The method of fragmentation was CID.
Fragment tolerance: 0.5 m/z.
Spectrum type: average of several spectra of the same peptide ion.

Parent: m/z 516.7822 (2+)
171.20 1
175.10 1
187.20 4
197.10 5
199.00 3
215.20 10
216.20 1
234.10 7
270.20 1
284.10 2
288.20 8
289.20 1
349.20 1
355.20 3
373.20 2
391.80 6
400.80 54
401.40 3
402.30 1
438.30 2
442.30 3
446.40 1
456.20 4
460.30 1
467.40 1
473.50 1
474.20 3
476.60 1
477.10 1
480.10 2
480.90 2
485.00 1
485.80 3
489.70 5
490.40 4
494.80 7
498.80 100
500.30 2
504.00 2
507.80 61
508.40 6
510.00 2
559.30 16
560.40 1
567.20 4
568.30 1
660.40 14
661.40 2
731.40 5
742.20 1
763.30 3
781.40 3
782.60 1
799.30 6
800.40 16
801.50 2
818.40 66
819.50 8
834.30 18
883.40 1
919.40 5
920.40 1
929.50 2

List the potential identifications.
* ITSATPLDSK, 99%

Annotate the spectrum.
234.10: y2
349.20: y3
559.30: y5
660.40: y6
731.40: y7
818.40: y8
919.40: y9
215.20: b2
474.20: b5
799.30: b8
800.40: y8-H2O
400.80: y8-H2O++
197.10: b2-H2O
284.10: b3-H2O
355.20: b4-H2O
456.20: b5-H2O
781.40: b8-H2O
187.20: a2
507.80: precursor-H2O++
560.40: y5 13C
661.40: y6 13C
782.60: b8-H2O 13C
801.50: y8-H2O 13C
819.50: y8 13C
920.40: y9 13C

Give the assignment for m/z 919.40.
Ion: y9. m/z: 919.40. Corresponds to the last 9 residues (TSATPLDSK), charge 1+.